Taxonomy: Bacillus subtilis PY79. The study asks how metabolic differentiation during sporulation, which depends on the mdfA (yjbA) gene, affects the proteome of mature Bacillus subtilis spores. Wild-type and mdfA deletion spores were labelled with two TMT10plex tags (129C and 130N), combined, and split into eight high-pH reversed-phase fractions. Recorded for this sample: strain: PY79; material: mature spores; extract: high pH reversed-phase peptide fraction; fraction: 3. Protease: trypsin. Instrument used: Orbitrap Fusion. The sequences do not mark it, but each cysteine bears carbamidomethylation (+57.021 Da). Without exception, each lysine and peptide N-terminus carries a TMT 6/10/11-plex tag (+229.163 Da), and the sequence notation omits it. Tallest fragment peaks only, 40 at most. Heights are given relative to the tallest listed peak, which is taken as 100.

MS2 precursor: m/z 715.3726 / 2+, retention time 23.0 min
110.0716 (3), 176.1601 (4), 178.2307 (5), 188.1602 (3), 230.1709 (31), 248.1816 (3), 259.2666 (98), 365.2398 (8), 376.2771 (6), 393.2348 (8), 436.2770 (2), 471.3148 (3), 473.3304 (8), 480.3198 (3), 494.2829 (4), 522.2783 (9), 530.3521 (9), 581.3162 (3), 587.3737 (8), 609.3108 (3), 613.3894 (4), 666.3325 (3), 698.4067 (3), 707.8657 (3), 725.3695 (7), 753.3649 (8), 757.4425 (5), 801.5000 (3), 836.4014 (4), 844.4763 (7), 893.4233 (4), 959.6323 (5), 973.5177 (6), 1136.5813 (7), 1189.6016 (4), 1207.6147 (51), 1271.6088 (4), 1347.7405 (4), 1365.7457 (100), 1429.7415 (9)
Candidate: YESGSM[Oxidation]GPK, probability 90%
Theoretical neutral mass: 1428.7325 Da
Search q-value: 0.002
From protein: Glucose-6-phosphate 1-dehydrogenase (zwf, P54547)
Position in protein: 465-473
Taxon: Bacillus subtilis
Termini: one end was not made by the enzyme
Interpreted peaks: 230.17: tag ion | 530.35: y3 | 1429.74: precursor | 522.28: b2 | 473.33: y2 | 753.36: b5 | 365.24: a1 | 393.23: b1 | 844.48: y7-CH4SO | 725.37: a5 | 376.28: y1 | 973.52: y8-CH4SO | 757.44: y6-CH4SO | 893.42: b7-CH4SO | 613.39: y4-CH4SO | 836.40: b6-CH4SO | 494.28: a2 | 609.31: b3 | 581.32: a3 | 666.33: b4